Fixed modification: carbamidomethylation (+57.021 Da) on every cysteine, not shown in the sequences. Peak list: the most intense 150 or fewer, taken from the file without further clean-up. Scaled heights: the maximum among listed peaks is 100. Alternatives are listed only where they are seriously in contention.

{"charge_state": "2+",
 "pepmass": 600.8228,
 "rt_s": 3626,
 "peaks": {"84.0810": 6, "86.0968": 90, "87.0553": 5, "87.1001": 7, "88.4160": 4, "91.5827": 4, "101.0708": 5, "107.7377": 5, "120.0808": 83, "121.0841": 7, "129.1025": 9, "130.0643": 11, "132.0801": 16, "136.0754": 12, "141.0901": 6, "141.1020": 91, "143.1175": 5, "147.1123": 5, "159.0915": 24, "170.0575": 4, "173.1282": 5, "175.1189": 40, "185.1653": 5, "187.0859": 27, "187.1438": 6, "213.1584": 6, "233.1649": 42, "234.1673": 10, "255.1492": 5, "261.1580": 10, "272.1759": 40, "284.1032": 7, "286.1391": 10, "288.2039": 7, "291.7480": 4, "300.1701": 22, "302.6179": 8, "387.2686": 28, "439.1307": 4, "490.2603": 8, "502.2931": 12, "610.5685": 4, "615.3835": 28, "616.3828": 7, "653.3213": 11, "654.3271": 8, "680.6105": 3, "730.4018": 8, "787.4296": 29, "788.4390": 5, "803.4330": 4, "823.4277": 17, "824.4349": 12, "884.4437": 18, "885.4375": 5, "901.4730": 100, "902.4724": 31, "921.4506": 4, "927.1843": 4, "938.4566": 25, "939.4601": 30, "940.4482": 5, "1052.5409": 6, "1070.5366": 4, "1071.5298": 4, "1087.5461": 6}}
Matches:
#1 LWNGDIDVIR (99%)
Calculated monoisotopic mass: 1199.6299 Da; Explained intensity: 49%; Cleavages seen: 9 of 9; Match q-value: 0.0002; Protein's organism: Aspergillus brasiliensis
Matched peaks:
ion	m/z
imm L/I	86.0968
imm N	87.0553
imm L/I M+1	87.1001
imm W	159.0915
y1	175.1189
int(VI-CO)	185.1653
int(VI)	213.1584
a2	272.1759
int(GDI)	286.1391
y2	288.2039
b2	300.1701
y3	387.2686
y4	502.2931
y5	615.3835
y5 M+1	616.3828
y6	730.4018
y7	787.4296
y7 M+1	788.4390
y8-NH3	884.4437
y8	901.4730
y8 M+1	902.4724
y9-NH3	1070.5366
y9	1087.5461
Probable second peptide in the scan: FLDGLYVSER (2+, m/z 599.81): b2 261.1580, y4 490.2603, y5 653.3213, y7 823.4277, y8 938.4566

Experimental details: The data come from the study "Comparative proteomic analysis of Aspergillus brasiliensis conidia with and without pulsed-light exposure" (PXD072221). In terms of species, the sample is from Aspergillus brasiliensis CBS 101740. The sample: strain: CBS 101740; material: conidia; treatment: untreated control; dose: 0 J/cm2. Enzyme: trypsin. Note that the instrument was Q Exactive HF.